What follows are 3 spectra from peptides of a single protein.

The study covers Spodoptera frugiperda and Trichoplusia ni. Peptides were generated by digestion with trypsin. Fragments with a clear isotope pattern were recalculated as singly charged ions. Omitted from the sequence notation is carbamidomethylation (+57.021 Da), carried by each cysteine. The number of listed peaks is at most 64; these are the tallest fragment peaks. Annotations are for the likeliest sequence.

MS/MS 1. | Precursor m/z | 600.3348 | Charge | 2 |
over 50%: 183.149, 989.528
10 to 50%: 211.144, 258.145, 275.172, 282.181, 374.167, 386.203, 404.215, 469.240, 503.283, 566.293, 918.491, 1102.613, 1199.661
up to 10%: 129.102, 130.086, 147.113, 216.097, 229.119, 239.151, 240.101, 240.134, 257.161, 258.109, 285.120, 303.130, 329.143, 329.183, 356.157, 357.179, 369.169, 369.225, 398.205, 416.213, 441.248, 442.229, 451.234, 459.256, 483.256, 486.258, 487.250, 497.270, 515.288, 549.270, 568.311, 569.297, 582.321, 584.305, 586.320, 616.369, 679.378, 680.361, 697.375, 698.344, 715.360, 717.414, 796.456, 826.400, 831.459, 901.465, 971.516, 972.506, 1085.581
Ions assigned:
mz,ion
147.113,y1 +K
275.172,y2 +Q
404.215,y3 +E
503.283,y4 +V
616.369,y5 +I
717.414,y6 +T
831.459,y7 +N
918.491,y8 +S
989.528,y9 +A
1102.613,y10 +I
211.144,b2 +PI
282.181,b3 +A
483.256,b5 +SN
584.305,b6 +T
796.456,b8 +IV
129.102,y1-H2O
130.086,y1-NH3
257.161,y2-H2O
258.145,y2-NH3
386.203,y3-H2O
486.258,y4-NH3
901.465,y8-NH3
451.234,y8-NH3^2+
971.516,y9-H2O
972.506,y9-NH3
1085.581,y10-NH3
566.293,b6-H2O
679.378,b7-H2O
680.361,b7-NH3
183.149,a2
1199.661,prec
216.097,int(NT)
229.119,int(VE)
240.101,int(EQ-H2O)
258.109,int(EQ)
285.120,int(SNT-H2O)
303.130,int(SNT)
329.183,int(NTI)
357.179,int(VEQ)
374.167,int(ASNT)
416.213,int(SNTI)
Matches:
- PIASNTIVEQK: 99%

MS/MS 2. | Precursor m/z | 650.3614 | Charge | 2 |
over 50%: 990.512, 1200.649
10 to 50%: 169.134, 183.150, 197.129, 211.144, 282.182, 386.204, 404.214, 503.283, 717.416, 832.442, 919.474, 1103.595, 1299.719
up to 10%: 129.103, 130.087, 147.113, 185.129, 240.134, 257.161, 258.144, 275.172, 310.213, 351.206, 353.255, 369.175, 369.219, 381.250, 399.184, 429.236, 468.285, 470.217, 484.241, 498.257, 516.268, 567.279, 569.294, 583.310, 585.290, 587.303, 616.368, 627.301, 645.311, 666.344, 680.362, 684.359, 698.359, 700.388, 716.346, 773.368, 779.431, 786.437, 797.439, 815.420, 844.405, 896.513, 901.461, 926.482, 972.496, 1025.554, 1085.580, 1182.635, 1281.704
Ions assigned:
mz,ion
147.113,y1 +K
275.172,y2 +Q
404.214,y3 +E
503.283,y4 +V
616.368,y5 +I
717.416,y6 +T
832.442,y7 +N(+0.98)
919.474,y8 +S
990.512,y9 +A
1103.595,y10 +I
1200.649,y11 +P
197.129,b2 +VP
310.213,b3 +I
381.250,b4 +A
468.285,b5 +S
583.310,b6 +N(+0.98)
684.359,b7 +T
797.439,b8 +I
896.513,b9 +V
1025.554,b10 +E
129.103,y1-H2O
130.087,y1-NH3
257.161,y2-H2O
258.144,y2-NH3
386.204,y3-H2O
700.388,y6-NH3
815.420,y7-NH3
901.461,y8-H2O
972.496,y9-H2O
1085.580,y10-H2O
1182.635,y11-H2O
666.344,b7-H2O
779.431,b8-H2O
169.134,a2
353.255,a4
1299.719,prec
183.150,int(PI-CO)
185.129,int(IA)
211.144,int(PI)
282.182,int(PIA)
429.236,int(N(+0.98)TIV)
484.241,int(PIASN(+0.98))
585.290,int(PIASN(+0.98)T)
Matches:
- VPIASN(+0.98)TIVEQK: 99%

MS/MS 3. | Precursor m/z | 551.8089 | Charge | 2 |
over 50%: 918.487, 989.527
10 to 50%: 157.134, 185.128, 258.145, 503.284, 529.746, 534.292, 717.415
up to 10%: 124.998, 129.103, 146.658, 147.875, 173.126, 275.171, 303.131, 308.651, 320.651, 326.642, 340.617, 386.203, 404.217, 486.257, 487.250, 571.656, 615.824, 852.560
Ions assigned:
mz,ion
275.171,y2 +QK
404.217,y3 +E
503.284,y4 +V
717.415,y6 +TI
918.487,y8 +SN
989.527,y9 +A
185.128,b2 +IA
386.203,b4 +SN
487.250,b5 +T
129.103,y1-H2O
258.145,y2-NH3
486.257,y4-NH3
157.134,a2
303.131,int(SNT)
Matches:
- IASNTIVEQK: 99%

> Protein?
Large ribosomal subunit protein uL30 (LOC113494180, A0A7E5VIM2, Trichoplusia ni).

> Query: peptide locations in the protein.
VPIASNTIVEQK (181-192), PIASNTIVEQK (182-192), IASNTIVEQK (183-192).

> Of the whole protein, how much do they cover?
5% coverage, from 12 of 262 residues.